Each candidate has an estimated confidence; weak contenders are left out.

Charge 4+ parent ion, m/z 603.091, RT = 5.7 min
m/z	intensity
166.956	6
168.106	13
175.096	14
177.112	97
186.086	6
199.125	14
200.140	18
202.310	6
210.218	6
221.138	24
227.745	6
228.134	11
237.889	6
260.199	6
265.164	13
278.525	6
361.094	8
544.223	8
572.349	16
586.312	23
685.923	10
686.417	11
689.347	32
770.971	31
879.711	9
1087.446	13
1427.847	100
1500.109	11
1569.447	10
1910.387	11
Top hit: INANLNNDLGNLLNRLLGMAKK
Assignment confidence: possible, 60%
Runners-up: nothing close
Peak identities:
572.35,y(10)++
685.92,y(12)++
1427.85,y(13)
770.97,y(14)++
228.13,b(2)
200.14,a(2)

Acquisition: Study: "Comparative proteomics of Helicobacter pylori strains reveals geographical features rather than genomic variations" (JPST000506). The protease here was trypsin.